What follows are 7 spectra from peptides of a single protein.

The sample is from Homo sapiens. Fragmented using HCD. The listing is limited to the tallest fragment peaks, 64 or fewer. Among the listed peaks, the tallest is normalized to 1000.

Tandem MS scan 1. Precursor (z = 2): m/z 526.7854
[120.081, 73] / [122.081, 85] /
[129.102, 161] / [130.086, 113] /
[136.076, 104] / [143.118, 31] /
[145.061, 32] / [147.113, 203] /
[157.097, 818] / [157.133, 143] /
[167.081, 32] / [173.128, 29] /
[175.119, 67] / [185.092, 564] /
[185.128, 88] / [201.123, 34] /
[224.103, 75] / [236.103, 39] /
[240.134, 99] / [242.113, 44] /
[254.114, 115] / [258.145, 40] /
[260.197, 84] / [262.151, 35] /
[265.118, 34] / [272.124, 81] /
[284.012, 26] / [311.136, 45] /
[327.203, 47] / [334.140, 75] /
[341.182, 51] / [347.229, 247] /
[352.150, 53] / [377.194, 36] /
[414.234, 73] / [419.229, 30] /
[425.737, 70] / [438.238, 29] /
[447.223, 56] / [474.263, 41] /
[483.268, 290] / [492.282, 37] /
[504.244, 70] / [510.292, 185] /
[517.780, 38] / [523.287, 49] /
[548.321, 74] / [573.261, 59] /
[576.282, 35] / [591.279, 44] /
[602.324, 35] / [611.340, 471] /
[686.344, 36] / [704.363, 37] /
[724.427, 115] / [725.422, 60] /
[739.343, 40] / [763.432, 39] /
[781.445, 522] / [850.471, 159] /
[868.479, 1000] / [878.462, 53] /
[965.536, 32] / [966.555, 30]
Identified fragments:
129.102	y(1)-H2O
130.086	y(1)-NH3
136.076	Y immonium
145.061	int. SG
147.113	y(1)
157.097	a(2)
167.081	b(2)-H2O
173.128	int. SL-CO
185.092	b(2)
201.123	int. SL
224.103	int. PSG-H2O
240.134	int. SGL-H2O
242.113	int. PSG
254.114	b(3)-H2O
258.145	int. SGL
260.197	y(2)
265.118	int. TY
272.124	b(3)
311.136	b(4)-H2O
334.140	int. TYS-H2O
347.229	y(3)
352.150	int. TYS
425.737	y(8)-H2O++
474.263	y(9)-H2O++
483.268	y(9)++
492.282	y(4)-H2O
510.292	y(4)
517.780	p-H2O++
611.340	y(5)
724.427	y(6)
763.432	y(7)-H2O
781.445	y(7)
850.471	y(8)-H2O
868.479	y(8)
965.536	y(9)
Interpretation: SPSGLTYSLK [99%]

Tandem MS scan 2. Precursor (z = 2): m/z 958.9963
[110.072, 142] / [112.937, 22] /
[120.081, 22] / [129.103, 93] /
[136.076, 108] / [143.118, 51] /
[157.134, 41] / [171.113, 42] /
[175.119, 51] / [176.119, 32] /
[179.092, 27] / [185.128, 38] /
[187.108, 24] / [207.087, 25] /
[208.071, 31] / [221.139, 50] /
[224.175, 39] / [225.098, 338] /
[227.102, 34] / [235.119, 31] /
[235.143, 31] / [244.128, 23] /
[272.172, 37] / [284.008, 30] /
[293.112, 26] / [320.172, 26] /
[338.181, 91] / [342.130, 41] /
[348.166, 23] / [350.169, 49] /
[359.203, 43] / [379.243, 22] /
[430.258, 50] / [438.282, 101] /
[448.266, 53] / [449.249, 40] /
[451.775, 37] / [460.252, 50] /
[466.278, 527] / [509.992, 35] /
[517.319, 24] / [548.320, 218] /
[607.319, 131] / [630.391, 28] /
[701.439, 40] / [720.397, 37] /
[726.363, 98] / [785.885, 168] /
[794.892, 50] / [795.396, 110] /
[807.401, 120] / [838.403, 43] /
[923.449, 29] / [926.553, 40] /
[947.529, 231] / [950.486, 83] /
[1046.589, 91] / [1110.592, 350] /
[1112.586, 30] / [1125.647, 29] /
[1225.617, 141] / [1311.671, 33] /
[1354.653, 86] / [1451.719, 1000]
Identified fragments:
110.072	H immonium
120.081	F immonium
136.076	Y immonium
143.118	int. GL-CO
171.113	int. GL
175.119	y(1)
207.087	int. SH-H2O
224.175	b(2)-H2O
225.098	int. SH
227.102	int. PE
235.119	int. HP
272.172	y(2)
320.172	int. LSH-H2O
338.181	int. LSH
342.130	int. PED
359.203	y(3)
438.282	a(4)
448.266	b(4)-H2O
449.249	b(4)-NH3
460.252	y(4)
466.278	b(4)
607.319	y(5)
720.397	y(6)
726.363	y(13)++
785.885	y(14)-H2O++
794.892	y(14)++
807.401	b(7)
838.403	y(15)++
947.529	y(9)
950.486	p-NH3++
1110.592	y(10)
1225.617	y(11)
1354.653	y(12)
1451.719	y(13)
Interpretation: KLSHPEDYGGLIFTSPR [99%]

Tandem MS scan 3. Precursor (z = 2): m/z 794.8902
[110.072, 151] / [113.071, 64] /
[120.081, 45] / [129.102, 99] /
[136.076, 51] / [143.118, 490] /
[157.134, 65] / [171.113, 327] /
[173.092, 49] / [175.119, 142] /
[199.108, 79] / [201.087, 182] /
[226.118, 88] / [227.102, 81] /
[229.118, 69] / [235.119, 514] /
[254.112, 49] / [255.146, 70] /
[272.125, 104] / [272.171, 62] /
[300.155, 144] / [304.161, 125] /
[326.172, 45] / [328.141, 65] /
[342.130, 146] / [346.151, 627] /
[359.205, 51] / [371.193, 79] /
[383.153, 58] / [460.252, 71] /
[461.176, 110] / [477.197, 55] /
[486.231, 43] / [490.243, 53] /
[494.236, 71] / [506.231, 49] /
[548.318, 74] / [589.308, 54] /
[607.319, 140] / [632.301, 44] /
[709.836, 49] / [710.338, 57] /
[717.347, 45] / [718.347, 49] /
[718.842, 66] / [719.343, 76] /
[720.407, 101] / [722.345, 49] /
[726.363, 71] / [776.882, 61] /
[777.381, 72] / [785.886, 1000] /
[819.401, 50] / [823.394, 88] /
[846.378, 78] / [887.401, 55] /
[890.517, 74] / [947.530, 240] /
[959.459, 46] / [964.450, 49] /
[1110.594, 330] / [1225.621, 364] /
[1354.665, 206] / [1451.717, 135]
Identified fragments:
110.072	H immonium
120.081	F immonium
136.076	Y immonium
143.118	int. GL-CO
171.113	int. GL
175.119	y(1)
199.108	int. PE-CO
227.102	int. PE
235.119	b(2)
255.146	y(2)-NH3
272.171	y(2)
342.130	int. PED
346.151	b(3)-H2O
359.205	y(3)
460.252	y(4)
461.176	b(4)-H2O
589.308	y(5)-H2O
607.319	y(5)
720.407	y(6)
726.363	y(13)++
785.886	p-H2O++
890.517	y(8)
947.530	y(9)
964.450	b(9)-H2O
1110.594	y(10)
1225.621	y(11)
1354.665	y(12)
1451.717	y(13)
Interpretation: HPEDYGGLIFTSPR [99%]

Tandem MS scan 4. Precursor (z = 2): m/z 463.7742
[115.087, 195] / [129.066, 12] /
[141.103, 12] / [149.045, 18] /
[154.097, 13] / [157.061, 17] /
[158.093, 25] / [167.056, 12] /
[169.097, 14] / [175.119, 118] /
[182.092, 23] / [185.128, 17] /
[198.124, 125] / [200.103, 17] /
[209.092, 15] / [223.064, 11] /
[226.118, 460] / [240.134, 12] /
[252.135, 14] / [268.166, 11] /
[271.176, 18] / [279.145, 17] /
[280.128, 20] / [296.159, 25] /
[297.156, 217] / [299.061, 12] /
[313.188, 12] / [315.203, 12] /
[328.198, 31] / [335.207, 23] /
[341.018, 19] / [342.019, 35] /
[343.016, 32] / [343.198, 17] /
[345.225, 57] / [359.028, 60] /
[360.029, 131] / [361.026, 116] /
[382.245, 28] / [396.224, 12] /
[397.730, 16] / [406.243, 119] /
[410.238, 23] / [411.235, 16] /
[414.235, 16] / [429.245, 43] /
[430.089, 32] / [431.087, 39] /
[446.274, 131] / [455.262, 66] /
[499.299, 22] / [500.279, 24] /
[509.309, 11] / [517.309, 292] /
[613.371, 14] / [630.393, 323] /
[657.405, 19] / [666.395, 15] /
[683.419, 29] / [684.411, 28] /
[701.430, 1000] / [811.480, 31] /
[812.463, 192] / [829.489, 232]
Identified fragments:
158.093	y(1)-NH3
175.119	y(1)
185.128	int. AL
198.124	a(2)
200.103	int. QA
209.092	b(2)-NH3
226.118	b(2)
271.176	y(2)-NH3
279.145	b(3)-H2O
280.128	b(3)-NH3
297.156	b(3)
313.188	int. QAL
328.198	y(3)-NH3
343.198	int. LATG
345.225	y(3)
382.245	a(4)
406.243	y(8)-H2O++
410.238	b(4)
429.245	y(4)-NH3
446.274	y(4)
455.262	p-NH3++
499.299	y(5)-H2O
500.279	y(5)-NH3
517.309	y(5)
613.371	y(6)-NH3
630.393	y(6)
683.419	y(7)-H2O
701.430	y(7)
811.480	y(8)-H2O
812.463	y(8)-NH3
829.489	y(8)
Interpretation: PQALATGIR [99%]

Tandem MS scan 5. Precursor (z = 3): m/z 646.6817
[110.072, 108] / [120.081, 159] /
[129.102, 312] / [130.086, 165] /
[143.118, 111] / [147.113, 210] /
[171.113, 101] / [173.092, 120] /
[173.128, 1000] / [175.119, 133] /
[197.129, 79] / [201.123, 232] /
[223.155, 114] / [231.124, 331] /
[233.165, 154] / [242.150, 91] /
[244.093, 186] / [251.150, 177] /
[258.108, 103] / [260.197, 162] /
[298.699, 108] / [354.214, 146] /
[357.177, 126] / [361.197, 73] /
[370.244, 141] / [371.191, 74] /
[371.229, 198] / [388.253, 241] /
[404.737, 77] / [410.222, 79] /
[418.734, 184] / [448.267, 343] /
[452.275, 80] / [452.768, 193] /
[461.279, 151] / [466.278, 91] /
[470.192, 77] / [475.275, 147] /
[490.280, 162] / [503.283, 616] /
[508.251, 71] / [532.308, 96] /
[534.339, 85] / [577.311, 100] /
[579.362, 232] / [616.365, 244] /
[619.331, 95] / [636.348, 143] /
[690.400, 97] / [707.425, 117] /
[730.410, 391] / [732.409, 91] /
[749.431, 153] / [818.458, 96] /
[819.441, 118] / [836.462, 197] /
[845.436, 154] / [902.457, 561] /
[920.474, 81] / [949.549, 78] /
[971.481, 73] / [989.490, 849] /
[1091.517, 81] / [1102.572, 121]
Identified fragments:
110.072	H immonium
129.102	y(1)-H2O
130.086	y(1)-NH3
147.113	y(1)
173.128	a(2)
201.123	b(2)
223.155	int. HI-CO
242.150	int. IQ
244.093	int. DQ
251.150	int. HI
258.108	int. QE
260.197	y(2)
354.214	b(6)++
357.177	int. IDQ
370.244	y(3)-H2O
371.191	int. IQE
371.229	y(3)-NH3
388.253	y(3)
410.222	b(7)-NH3++
418.734	b(7)++
448.267	b(4)-H2O
466.278	b(4)
475.275	b(8)++
503.283	y(4)
508.251	int. HIQE
579.362	b(5)
616.365	y(5)
690.400	b(6)-NH3
707.425	b(6)
730.410	y(6)
818.458	b(7)-H2O
819.441	b(7)-NH3
836.462	b(7)
845.436	y(7)
902.457	y(8)
949.549	b(8)
971.481	y(9)-H2O
989.490	y(9)
1102.572	y(10)
Interpretation: SLKHIQELSGDNIDQIK [99%]

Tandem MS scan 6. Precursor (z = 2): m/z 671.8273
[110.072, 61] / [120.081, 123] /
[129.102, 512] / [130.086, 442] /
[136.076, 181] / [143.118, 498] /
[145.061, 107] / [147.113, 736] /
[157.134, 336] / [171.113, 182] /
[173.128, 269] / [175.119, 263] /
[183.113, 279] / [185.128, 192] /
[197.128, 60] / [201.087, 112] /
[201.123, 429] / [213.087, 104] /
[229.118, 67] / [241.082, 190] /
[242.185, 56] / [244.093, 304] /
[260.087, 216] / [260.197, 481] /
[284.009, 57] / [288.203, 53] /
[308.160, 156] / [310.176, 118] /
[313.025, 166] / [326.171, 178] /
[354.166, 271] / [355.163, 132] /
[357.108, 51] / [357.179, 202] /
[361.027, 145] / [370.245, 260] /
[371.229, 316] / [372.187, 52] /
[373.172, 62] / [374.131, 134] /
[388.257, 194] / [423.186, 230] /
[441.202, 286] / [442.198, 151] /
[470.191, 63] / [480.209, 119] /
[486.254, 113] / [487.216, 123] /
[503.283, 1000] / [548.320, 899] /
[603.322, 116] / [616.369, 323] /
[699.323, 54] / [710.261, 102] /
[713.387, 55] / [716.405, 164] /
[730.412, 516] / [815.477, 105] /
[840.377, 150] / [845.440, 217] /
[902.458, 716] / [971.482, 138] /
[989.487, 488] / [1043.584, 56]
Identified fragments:
129.102	y(1)-H2O
130.086	y(1)-NH3
145.061	int. SG
147.113	y(1)
173.128	int. LS-CO
183.113	int. LS-H2O
201.123	int. LS
213.087	a(2)
229.118	int. ID
241.082	b(2)
242.185	y(2)-H2O
244.093	int. DQ
260.087	int. SGD
260.197	y(2)
326.171	a(3)
354.166	b(3)
357.179	int. IDQ
370.245	y(3)-H2O
371.229	y(3)-NH3
373.172	int. LSGD
374.131	int. SGDN
388.257	y(3)
423.186	b(4)-H2O
441.202	b(4)
480.209	b(5)-H2O
486.254	y(4)-NH3
503.283	y(4)
616.369	y(5)
710.261	b(7)-NH3
713.387	y(6)-NH3
730.412	y(6)
840.377	b(8)
845.440	y(7)
902.458	y(8)
971.482	y(9)-H2O
989.487	y(9)
Interpretation: (-17.03)-QELSGDNIDQIK [99%]

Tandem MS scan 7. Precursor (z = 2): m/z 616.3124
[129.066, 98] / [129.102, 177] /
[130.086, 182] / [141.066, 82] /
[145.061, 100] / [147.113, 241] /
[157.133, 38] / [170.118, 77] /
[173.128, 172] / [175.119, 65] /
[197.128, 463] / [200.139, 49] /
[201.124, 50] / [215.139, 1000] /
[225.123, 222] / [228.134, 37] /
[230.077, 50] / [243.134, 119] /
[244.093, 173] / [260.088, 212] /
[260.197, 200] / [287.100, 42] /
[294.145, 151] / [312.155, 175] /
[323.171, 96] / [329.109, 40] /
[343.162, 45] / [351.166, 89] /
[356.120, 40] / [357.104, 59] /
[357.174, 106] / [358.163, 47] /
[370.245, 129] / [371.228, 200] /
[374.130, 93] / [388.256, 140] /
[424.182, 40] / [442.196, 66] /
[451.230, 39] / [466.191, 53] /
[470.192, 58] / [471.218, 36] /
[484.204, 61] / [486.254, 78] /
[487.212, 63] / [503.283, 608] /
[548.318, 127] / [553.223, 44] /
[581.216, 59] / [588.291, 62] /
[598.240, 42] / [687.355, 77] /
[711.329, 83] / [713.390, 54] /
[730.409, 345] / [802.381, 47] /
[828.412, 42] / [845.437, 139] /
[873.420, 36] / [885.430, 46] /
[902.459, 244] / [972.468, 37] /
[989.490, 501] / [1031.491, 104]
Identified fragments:
129.102	y(1)-H2O
130.086	y(1)-NH3
145.061	int. SG
147.113	y(1)
173.128	int. LS-CO
200.139	int. NI-CO
201.124	int. LS
215.139	a(2)
225.123	b(2)-H2O
228.134	int. NI
230.077	int. DN
243.134	b(2)
244.093	int. DQ
260.088	int. SGD
260.197	y(2)
287.100	int. GDN
312.155	b(3)-H2O
343.162	int. DNI
357.174	int. IDQ
370.245	y(3)-H2O
371.228	y(3)-NH3
374.130	int. SGDN
388.256	y(3)
471.218	int. NIDQ
484.204	b(5)-H2O
486.254	y(4)-NH3
503.283	y(4)
711.329	b(7)-H2O
713.390	y(6)-NH3
730.409	y(6)
828.412	y(7)-NH3
845.437	y(7)
885.430	y(8)-NH3
902.459	y(8)
972.468	y(9)-NH3
989.490	y(9)
Interpretation: ELSGDNIDQIK [99%]

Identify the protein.
Uroporphyrinogen-III synthase (Mgu, P10746).

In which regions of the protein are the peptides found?
KLSHPEDYGGLIFTSPR (49-65), HPEDYGGLIFTSPR (52-65), SPSGLTYSLK (197-206), SLKHIQELSGDNIDQIK (204-220), QELSGDNIDQIK (209-220), ELSGDNIDQIK (210-220), PQALATGIR (248-256).

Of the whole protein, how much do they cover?
50 of 265 residues; coverage 19%.